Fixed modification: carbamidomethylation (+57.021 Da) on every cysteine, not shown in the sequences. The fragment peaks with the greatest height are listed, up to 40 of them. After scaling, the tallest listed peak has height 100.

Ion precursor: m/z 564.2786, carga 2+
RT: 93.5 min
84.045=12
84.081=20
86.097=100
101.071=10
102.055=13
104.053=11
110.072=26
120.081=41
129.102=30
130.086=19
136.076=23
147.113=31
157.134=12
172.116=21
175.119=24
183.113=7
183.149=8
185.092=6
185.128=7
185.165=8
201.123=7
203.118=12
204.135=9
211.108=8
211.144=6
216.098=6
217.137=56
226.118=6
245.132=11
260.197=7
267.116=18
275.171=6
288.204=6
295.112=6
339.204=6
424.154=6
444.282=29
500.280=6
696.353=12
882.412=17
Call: M(+15.99)FEM(+15.99)IPSLK (99%)
Mods: oxidation on M1 and oxidation on M4; Molecular formula: C50H82N10O15S2; Calculated mass: 1126.5403 Da; Error: +2.1 ppm; Bonds covered: 5 of 8; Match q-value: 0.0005; Order not shown by the fragments: M1-F2, M4-I5, P6-S7
Identified fragments:
- y1, 147.113
- y2, 260.197
- y4, 444.282
- b2, 295.112
- b3, 424.154
- y1-H2O, 129.102
- y1-NH3, 130.086
- a2, 267.116
- internal SL-H2O, 183.113
- internal IP-CO, 183.149
- internal PS, 185.092
- internal SL, 201.123
- internal IP, 211.144
- imm E-H2O, 84.045
- imm K-NH3, 84.081
- imm L/I, 86.097
- imm E, 102.055
- imm M, 104.053
- imm F, 120.081

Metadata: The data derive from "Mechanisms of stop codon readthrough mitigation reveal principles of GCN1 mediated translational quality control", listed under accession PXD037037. Organisms in this study: Caenorhabditis elegans and Homo sapiens. Digested with trypsin. Recorded with HCD fragmentation (instrument: Q Exactive HF).